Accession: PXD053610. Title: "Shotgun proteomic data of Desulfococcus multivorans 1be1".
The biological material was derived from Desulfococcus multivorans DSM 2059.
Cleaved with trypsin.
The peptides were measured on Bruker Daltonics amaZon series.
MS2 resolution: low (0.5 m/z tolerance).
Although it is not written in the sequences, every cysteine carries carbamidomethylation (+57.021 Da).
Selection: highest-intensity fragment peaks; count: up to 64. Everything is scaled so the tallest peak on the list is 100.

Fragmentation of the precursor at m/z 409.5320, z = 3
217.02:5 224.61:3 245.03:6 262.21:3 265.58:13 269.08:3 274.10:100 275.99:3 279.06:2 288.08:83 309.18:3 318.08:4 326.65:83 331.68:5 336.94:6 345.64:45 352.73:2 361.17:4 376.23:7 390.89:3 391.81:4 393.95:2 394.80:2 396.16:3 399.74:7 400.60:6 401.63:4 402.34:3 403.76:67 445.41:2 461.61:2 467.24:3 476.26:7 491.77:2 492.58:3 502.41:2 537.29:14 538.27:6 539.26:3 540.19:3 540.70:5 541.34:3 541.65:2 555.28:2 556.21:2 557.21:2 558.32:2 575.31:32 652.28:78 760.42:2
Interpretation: FKEAVDENFK, confident, 99%
Modified residues: none | Theoretical neutral mass: 1225.5979 Da | Mass error: -19.3 ppm | Intensity explained: 63% | Backbone bonds with an ion: 3 of 9 | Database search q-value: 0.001 | Protein: Phasin (dsmv_3713, S7U7B6)
Explained peaks: b5^2 at 288.08; y5^2 at 326.65; b6^2 at 345.64; y6^2 at 376.23; p-H2O^3 at 403.76; y4 at 537.29; y4+i at 538.27; b5 at 575.31; y5 at 652.28